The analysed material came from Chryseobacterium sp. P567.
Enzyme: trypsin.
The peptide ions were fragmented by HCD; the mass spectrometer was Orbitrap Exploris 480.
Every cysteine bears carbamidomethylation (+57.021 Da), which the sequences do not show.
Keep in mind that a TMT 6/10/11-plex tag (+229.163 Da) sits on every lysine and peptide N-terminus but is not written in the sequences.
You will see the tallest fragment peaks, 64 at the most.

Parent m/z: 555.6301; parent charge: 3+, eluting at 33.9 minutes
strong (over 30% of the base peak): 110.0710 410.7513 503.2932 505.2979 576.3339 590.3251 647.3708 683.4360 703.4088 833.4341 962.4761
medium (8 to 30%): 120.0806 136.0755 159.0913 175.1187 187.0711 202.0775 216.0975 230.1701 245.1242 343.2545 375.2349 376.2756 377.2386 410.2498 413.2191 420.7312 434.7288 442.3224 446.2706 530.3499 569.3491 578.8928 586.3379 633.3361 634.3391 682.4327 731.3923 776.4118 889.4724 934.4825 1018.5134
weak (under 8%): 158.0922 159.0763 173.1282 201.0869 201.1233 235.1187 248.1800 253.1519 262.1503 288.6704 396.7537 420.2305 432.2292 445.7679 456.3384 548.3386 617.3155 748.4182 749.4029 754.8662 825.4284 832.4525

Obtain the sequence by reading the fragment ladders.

Precursor (3+) at m/z 555.6301: neutral mass 1663.868 Da.

From a start of water plus a proton (19.018), the y ions read from the C-terminal end:
y1 175.1187: +156.1009 = R
y2 262.1503: +87.0316 = S
y3 375.2349: +113.0846 = L/I
y4 446.2706: +71.0357 = A
y5 503.2932: +57.0226 = G
y6 590.3251: +87.0319 = S
y7 703.4088: +113.0837 = L/I
y8 832.4525: +129.0437 = E
y9 889.4724: +57.0199 = G
y10 1018.5134: +129.0410 = possibly E
Whole peptide (MH+) minus the last y ion: 646.36 = an unresolved gap

The b series goes from the N-terminus, and its starting value is a proton (1.007):
b1 377.2386: +376.2313 = F with the terminal +229.16
b2 505.2979: +128.0593 = Q
b3 576.3339: +71.0360 = A
b4 647.3708: +71.0369 = A
b5 776.4118: +129.0410 = possibly E
b6 833.4341: +57.0223 = G
b7 962.4761: +129.0420 = E

Reading, N- to C-terminus: FQAA{129.0410}GELSGALSR (unresolved stretches are given as masses). Each L may be isoleucine.

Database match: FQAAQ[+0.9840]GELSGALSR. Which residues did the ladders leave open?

129.0410 Da is Q[+0.9840], whose residues add up to 129.043.
The peptide's calculated mass is 1663.873 Da.

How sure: confident
Peak labels: 120.0806: Imm-F; 158.0922: y(1)-NH3+; 159.0763: int(Q[+0.9840]G-CO); 173.1282: int(LS-CO); 175.1187: y(1)+; 187.0711: int(Q[+0.9840]G); 201.0869: int(AQ[+0.9840]); 201.1233: int(LS); 216.0975: int(SGA); 230.1701: intact tag; 245.1242: y(2)-NH3+; 262.1503: y(2)+; 375.2349: y(3)+; 377.2386: b(1)+; 446.2706: y(4)+; 503.2932: y(5)+; 505.2979: b(2)+; 548.3386: a(3)+; 576.3339: b(3)+; 590.3251: y(6)+; 647.3708: b(4)+; 703.4088: y(7)+; 748.4182: a(5)+; 776.4118: b(5)+; 832.4525: y(8)+; 833.4341: b(6)+; 889.4724: y(9)+; 934.4825: a(7)+; 962.4761: b(7)+; 1018.5134: y(10)+